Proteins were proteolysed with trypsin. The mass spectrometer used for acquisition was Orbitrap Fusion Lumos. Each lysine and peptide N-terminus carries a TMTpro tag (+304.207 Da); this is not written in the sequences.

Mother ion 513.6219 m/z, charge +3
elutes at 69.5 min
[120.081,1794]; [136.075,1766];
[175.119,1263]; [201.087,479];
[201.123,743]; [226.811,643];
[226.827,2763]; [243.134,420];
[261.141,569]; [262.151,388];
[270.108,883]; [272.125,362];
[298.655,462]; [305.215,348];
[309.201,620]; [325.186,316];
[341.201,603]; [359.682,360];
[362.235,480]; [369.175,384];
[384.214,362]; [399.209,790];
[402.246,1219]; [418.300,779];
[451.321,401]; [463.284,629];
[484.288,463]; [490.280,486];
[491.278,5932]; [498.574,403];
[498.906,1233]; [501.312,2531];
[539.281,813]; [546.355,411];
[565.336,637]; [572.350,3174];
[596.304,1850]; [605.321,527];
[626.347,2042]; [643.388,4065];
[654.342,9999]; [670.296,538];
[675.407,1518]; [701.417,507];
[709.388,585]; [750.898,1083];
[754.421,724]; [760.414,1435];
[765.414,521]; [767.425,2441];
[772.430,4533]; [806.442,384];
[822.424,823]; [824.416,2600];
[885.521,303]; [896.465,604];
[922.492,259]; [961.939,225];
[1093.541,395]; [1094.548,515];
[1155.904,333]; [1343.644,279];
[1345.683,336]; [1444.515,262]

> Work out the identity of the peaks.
{"136.075": "imm. Y", "175.119": "y1", "201.087": "internal EA", "243.134": "internal IE", "272.125": "internal EAA", "305.215": "tag ion", "362.235": "b1", "402.246": "y3", "463.284": "a2", "484.288": "y4-NH3", "491.278": "b2", "501.312": "y4", "572.350": "y5", "626.347": "a3", "643.388": "y6", "654.342": "b3", "754.421": "y7-H2O", "767.425": "b4", "772.430": "y7", "885.521": "y8", "896.465": "b5"}

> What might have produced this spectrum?
1. GEYIEAAVNLR, firm, 99%

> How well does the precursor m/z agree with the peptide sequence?
Computed m/z 513.6214, giving +0.9 ppm error.